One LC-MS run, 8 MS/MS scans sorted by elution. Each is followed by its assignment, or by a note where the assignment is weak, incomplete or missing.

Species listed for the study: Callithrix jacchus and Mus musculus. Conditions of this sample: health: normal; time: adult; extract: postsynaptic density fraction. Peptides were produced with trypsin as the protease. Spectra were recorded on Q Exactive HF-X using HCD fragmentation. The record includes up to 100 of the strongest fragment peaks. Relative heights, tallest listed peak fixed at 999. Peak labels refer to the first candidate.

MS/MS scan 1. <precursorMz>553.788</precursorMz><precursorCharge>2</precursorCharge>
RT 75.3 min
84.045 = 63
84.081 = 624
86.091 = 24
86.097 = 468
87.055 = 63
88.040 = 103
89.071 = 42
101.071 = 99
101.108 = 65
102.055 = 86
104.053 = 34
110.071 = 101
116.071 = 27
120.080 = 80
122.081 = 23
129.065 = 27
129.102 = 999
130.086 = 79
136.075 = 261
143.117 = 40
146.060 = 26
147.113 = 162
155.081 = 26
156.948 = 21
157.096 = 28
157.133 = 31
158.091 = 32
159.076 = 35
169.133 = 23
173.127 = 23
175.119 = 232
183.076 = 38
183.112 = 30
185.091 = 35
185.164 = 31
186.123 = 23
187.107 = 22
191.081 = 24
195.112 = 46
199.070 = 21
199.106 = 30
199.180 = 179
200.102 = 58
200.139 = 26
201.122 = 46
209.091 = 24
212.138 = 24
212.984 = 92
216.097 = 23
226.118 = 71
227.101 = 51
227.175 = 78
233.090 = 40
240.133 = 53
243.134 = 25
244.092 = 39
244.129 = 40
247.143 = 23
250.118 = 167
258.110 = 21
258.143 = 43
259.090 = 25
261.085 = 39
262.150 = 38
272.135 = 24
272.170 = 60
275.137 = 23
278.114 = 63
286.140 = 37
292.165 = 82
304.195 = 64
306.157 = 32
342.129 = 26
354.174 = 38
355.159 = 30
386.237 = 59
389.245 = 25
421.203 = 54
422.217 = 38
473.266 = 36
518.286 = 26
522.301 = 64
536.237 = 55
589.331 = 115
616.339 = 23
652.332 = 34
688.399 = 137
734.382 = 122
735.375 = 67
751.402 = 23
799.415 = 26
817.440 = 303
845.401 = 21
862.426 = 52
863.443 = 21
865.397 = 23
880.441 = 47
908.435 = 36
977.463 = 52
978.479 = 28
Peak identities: 175.119 [y(1) +R] | 262.150 [y(2) +S] | 522.301 [y(4) +FI] | 734.382 [y(6) +PD] | 862.426 [y(7) +Q] | 977.463 [y(8) +D] | 244.129 [b(2) +KD] | 158.091 [y(1)-NH3] | 845.401 [y(7)-NH3] | 226.118 [b(2)-H2O] | 227.101 [b(2)-NH3] | 354.174 [b(3)-H2O] | 355.159 [b(3)-NH3] | 101.108 [a(1)] | 84.045 [immonium Q-NH3] | 84.081 [immonium K-NH3] | 86.097 [immonium L/I] | 88.040 [immonium D] | 101.071 [immonium Q] | 120.080 [immonium F]
Best candidate: KDQPDFISR isolated at M+1
Confidence in the match: 90%
Alternatives: nothing close
Modifications: none
Backbone bonds with an ion: 6 of 8

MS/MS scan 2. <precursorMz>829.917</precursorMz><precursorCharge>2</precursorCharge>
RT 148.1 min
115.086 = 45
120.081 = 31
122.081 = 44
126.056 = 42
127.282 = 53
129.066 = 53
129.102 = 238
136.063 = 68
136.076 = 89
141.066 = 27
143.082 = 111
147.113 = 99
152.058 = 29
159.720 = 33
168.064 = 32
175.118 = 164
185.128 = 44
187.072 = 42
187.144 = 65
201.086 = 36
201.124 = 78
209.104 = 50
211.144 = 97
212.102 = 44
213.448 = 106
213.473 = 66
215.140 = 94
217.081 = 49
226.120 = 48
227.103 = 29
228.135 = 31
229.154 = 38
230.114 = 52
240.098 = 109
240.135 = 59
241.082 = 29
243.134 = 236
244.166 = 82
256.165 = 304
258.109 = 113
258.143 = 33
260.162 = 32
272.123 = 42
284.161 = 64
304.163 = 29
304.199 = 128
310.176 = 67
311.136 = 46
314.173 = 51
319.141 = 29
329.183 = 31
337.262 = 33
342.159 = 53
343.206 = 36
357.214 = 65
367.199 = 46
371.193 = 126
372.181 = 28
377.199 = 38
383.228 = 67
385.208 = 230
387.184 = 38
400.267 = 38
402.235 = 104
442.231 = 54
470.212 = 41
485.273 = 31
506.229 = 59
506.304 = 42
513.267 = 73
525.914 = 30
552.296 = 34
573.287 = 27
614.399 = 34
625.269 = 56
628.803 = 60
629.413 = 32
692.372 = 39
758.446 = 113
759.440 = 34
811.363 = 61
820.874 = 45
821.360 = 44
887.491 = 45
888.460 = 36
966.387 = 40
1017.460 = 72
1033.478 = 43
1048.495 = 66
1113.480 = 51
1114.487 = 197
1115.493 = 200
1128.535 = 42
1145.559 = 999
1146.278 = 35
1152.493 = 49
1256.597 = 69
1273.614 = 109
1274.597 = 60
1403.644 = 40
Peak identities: 147.113 [y(1) +K] | 244.166 [y(2) +P] | 400.267 [y(3) +R] | 614.399 [y(5) +LT] | 758.446 [y(7) +GS] | 887.491 [y(8) +E] | 1048.495 [y(9) +C[+58.0055]] | 1145.559 [y(10) +P] | 573.287 [y(10)++] | 1273.614 [y(11) +Q] | 143.082 [b(2) +AA] | 256.165 [b(3) +L] | 385.208 [b(4) +E] | 513.267 [b(5) +Q] | 129.102 [y(1)-H2O] | 1128.535 [y(10)-NH3] | 1256.597 [y(11)-NH3] | 628.803 [y(11)-NH3++] | 367.199 [b(4)-H2O] | 115.086 [a(2)] | 357.214 [a(4)] | 485.273 [a(5)] | 240.135 [int. GSL-H2O] | 258.143 [int. GSL] | 314.173 [int. ALE] | 371.193 [int. LEQ] | 387.184 [int. EGSL] | 442.231 [int. ALEQ]
Best candidate: AALEQPC[+58.0055]EGSLTRPK isolated at M+1
Confidence in the match: 99%
Alternatives: nothing close
Modifications: carboxymethylation on C7
Backbone bonds with an ion: 11 of 14

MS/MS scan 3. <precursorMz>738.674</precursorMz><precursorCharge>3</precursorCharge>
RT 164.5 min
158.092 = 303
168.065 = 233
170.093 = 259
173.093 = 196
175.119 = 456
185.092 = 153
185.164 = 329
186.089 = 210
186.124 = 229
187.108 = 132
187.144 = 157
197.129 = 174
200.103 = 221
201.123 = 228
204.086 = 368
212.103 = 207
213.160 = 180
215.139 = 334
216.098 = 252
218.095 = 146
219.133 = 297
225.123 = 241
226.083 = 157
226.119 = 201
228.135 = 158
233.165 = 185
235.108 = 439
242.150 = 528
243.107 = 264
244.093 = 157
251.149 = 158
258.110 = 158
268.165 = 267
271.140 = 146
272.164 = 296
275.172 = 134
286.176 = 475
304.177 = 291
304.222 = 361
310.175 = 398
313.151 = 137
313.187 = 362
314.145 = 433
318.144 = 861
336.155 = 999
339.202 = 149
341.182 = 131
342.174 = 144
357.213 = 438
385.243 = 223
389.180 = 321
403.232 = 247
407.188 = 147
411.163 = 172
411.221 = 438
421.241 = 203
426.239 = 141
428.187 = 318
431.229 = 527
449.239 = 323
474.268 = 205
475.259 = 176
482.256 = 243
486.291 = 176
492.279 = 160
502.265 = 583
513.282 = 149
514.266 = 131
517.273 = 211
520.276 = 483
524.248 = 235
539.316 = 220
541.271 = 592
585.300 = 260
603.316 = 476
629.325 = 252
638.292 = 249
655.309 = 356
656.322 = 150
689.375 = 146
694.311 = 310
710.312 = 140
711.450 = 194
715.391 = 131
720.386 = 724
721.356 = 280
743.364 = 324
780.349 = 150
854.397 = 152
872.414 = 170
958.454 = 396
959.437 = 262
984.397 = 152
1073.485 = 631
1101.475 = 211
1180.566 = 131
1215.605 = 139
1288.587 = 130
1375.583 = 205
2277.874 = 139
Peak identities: 310.175 [y(2) +YK] | 411.221 [y(3) +T] | 482.256 [y(4) +A] | 629.325 [y(5) +F] | 743.364 [y(6) +N] | 958.454 [y(8) +SQ] | 1073.485 [y(9) +N[+0.9840]] | 1288.587 [y(11) +SQ] | 780.349 [y(14)++ +PSS] | 186.089 [b(2) +NA] | 314.145 [b(3) +Q] | 428.187 [b(4) +N] | 541.271 [b(5) +I] | 655.309 [b(6) +N] | 854.397 [y(7)-NH3] | 411.163 [b(4)-NH3] | 524.248 [b(5)-NH3] | 638.292 [b(6)-NH3] | 158.092 [a(2)] | 318.144 [int. ATY-H2O] | 336.155 [int. ATY] | 342.174 [int. NIN]
Best candidate: NAQNINPSSSQN[+0.9840]SQNFATYK
Confidence in the match: 70%
Alternatives: NAQNINPSSSQNSQ[+0.9840]NFATYK, 20%; NAQNINPSSSQNSQN[+0.9840]FATYK, 10%

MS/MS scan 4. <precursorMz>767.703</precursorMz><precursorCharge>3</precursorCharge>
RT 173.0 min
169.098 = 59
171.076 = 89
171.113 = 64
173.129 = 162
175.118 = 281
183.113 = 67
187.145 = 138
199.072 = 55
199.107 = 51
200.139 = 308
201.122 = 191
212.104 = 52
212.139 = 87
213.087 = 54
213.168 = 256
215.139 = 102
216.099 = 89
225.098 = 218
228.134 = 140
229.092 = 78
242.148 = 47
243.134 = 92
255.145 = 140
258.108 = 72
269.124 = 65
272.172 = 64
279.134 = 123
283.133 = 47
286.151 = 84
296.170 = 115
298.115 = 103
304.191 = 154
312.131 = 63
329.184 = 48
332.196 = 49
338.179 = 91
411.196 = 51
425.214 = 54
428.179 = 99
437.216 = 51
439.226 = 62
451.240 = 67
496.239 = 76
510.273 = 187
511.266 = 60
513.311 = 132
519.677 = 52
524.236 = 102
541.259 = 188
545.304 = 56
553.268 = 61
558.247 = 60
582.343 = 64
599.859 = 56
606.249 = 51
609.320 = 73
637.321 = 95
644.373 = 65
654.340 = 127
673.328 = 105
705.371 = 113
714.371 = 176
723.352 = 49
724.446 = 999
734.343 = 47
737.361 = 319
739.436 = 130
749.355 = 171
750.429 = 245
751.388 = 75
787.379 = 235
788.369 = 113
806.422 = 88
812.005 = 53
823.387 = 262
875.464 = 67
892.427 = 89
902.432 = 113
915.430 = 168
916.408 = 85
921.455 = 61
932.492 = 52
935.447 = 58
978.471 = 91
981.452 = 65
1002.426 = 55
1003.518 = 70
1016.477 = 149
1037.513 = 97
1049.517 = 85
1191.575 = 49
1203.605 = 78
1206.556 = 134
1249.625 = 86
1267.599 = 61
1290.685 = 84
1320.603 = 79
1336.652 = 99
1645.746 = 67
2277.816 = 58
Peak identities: 175.118 [y(1) +R] | 338.179 [y(2) +Y] | 439.226 [y(3) +T] | 673.328 [y(5) +YA] | 787.379 [y(6) +N] | 915.430 [y(7) +Q] | 1016.477 [y(8) +T] | 216.099 [b(2) +NT] | 606.249 [b(5) +QN[+0.9840]F] | 734.343 [b(6) +K] | 902.432 [b(8) +PA] | 199.072 [b(2)-NH3] | 1267.599 [b(12)-H2O] | 749.355 [b(14)-NH3++]
Best candidate: NTQN[+0.9840]FKPAPATNTQNYATYR
Confidence in the match: 55%
Alternatives: N[+0.9840]TQNFKPAPATNTQNYATYR, 40%

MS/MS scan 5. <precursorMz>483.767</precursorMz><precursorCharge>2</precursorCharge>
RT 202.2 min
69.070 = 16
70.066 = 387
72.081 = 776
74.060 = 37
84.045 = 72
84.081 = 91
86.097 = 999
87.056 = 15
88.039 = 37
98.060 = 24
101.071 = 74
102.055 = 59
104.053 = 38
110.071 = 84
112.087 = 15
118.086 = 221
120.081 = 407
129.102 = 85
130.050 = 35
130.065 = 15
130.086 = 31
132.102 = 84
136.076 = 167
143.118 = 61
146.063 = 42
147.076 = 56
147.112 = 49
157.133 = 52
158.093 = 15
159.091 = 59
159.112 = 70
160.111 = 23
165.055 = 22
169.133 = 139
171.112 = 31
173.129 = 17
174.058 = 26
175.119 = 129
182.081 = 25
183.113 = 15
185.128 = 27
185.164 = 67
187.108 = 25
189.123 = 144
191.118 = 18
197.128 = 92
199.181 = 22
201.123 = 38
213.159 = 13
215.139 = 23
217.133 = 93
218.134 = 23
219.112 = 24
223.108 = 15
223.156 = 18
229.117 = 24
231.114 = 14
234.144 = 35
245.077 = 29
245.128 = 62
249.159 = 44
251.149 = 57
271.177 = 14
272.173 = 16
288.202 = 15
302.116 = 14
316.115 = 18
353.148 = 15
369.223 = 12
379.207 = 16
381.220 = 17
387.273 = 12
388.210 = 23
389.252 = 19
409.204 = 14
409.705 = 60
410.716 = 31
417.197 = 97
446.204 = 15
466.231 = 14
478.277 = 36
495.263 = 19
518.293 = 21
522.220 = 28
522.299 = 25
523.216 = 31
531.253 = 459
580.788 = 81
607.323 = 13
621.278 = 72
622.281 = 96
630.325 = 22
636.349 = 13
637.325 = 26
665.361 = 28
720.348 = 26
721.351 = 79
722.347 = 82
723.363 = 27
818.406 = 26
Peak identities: 132.102 [y(1) +L] | 251.149 [b(2) +HL] | 379.207 [b(4) +AG] | 478.277 [b(5) +V] | 607.323 [b(6) +E] | 722.347 [b(7) +D] | 223.156 [a(2)] | 72.081 [immonium V] | 84.045 [immonium E-H2O] | 86.097 [immonium L/I] | 88.039 [immonium D] | 102.055 [immonium E] | 110.071 [immonium H]
Best candidate: HLAGVEDLL
Confidence in the match: 50%
Alternatives: other, 50%

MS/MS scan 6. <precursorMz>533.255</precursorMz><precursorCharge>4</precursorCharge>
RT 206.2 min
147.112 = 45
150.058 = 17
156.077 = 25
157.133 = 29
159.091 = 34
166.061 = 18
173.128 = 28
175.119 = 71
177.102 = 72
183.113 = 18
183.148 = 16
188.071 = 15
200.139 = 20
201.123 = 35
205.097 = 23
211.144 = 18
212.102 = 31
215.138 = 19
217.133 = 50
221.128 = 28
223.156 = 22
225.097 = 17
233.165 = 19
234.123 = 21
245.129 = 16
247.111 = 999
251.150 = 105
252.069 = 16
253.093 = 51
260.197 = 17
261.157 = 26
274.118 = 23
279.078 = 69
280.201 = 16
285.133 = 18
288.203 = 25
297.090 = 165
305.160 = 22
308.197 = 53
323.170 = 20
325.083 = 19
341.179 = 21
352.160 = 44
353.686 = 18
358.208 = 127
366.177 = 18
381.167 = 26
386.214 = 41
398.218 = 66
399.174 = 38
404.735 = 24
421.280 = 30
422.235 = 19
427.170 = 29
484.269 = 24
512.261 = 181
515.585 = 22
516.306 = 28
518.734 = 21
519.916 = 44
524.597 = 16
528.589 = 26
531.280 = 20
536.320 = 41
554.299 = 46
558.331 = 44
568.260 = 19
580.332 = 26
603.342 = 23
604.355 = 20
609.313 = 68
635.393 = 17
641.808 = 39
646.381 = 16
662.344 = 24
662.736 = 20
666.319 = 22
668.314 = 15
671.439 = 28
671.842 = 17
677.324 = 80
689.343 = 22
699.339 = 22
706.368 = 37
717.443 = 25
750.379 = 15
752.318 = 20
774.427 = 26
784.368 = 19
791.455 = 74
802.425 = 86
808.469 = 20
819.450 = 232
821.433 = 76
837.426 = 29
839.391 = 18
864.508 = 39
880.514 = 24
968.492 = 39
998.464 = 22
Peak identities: 147.112 [y(1) +K] | 261.157 [y(2) +N] | 358.208 [y(3) +P] | 558.331 [y(5) +TV] | 808.469 [y(7) +HI] | 404.735 [y(7)++] | 531.280 [y(14)+++] | 325.083 [b(2) +C[+58.0055]Y] | 341.179 [y(3)-NH3] | 791.455 [y(7)-NH3] | 662.344 [y(12)-H2O++] | 297.090 [a(2)]
Best candidate: C[+58.0055]YVDHLDGDVFHITVPNK
Confidence in the match: 65%
Alternatives: other, 35%

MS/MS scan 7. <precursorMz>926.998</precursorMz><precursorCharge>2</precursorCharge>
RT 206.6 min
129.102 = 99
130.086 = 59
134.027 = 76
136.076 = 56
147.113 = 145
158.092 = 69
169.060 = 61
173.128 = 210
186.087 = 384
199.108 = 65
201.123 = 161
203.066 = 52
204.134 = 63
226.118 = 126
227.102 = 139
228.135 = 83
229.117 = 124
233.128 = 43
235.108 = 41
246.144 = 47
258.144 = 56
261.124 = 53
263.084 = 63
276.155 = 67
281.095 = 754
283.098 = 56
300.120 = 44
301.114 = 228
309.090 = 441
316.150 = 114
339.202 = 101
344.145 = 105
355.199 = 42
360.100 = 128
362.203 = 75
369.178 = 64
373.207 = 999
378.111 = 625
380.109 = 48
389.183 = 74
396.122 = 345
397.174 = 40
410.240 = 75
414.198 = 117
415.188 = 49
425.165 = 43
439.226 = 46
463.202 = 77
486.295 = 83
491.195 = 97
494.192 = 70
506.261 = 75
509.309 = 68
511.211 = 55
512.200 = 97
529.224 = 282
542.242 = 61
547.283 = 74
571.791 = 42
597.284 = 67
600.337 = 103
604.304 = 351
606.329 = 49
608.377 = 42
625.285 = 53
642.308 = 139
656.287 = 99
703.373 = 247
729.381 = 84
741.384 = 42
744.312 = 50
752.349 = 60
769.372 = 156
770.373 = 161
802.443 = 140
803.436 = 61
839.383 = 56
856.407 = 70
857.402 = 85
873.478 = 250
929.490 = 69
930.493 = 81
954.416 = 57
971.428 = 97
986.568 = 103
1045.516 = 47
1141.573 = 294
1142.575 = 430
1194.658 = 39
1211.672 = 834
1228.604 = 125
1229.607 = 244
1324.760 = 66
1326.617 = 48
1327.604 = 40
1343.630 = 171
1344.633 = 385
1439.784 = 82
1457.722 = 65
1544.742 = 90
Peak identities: 147.113 [y(1) +K] | 204.134 [y(2) +G] | 362.203 [y(4) +SA] | 547.283 [y(6) +GQ] | 604.304 [y(7) +G] | 703.373 [y(8) +V] | 802.443 [y(9) +V] | 873.478 [y(10) +A] | 986.568 [y(11) +I] | 1211.672 [y(13) +PQ] | 1324.760 [y(14) +L] | 1439.784 [y(15) +D] | 186.087 [b(2) +NA] | 301.114 [b(3) +D] | 414.198 [b(4) +L] | 529.224 [b(5) +D] | 642.308 [b(6) +L] | 129.102 [y(1)-H2O] | 130.086 [y(1)-NH3] | 258.144 [y(3)-NH3] | 169.060 [b(2)-NH3] | 397.174 [b(4)-NH3] | 511.211 [b(5)-H2O] | 512.200 [b(5)-NH3] | 625.285 [b(6)-NH3] | 158.092 [a(2)] | 339.202 [int. LPQ] | 344.145 [int. DLD] | 410.240 [int. PQIA] | 509.309 [int. PQIAV] | 608.377 [int. PQIAVV]
Best candidate: NADLDLPQIAVVGGQSAGK
Confidence in the match: 99%
Alternatives: nothing close
Modifications: none
Backbone bonds with an ion: 14 of 18

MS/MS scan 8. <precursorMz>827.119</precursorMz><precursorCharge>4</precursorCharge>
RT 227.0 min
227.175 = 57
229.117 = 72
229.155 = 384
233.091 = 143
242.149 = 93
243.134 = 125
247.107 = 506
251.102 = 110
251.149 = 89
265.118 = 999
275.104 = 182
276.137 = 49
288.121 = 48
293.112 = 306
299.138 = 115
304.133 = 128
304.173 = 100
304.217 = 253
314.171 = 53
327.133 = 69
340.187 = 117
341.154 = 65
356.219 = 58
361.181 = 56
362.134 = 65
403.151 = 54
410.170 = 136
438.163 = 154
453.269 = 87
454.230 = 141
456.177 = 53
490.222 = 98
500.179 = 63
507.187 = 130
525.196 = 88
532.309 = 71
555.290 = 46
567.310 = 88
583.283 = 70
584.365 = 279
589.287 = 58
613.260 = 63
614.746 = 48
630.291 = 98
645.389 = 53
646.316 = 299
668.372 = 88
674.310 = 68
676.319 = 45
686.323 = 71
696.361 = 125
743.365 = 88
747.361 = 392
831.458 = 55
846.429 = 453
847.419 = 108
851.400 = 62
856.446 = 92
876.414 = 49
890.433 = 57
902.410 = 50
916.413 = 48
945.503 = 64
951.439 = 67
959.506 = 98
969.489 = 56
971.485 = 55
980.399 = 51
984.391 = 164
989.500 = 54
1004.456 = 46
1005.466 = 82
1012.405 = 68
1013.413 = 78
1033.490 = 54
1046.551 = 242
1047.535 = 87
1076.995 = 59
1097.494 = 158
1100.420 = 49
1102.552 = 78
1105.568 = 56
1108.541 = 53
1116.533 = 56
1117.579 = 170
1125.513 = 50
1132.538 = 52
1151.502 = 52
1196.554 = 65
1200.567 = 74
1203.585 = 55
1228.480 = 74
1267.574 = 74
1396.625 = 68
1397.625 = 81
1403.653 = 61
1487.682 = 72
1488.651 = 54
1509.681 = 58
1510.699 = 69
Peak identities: 686.323 [y(6)] | 984.391 [y(8) +HC[+58.0055]] | 1097.494 [y(9) +L] | 1196.554 [y(10) +V] | 1267.574 [y(11) +A] | 1396.625 [y(12) +E] | 1509.681 [y(13) +L] | 1076.995 [y(18)++] | 293.112 [b(2) +EY] | 456.177 [b(3) +Y] | 1203.585 [y(11)-CH4SO] | 275.104 [b(2)-H2O] | 438.163 [b(3)-H2O] | 525.196 [b(4)-H2O] | 265.118 [a(2)] | 304.133 [int. M[+15.9949]GV] | 314.171 [int. LEA] | 1397.625 [y(12) 13C]
Best candidate: EYYSEADASHC[+58.0055]IQQILEAVLHC[+58.0055]HQM[+15.9949]GVV
Confidence in the match: 90%
Alternatives: nothing close
Modifications: carboxymethylation on C11, carboxymethylation on C22 and oxidation on M25
Backbone bonds with an ion: 10 of 27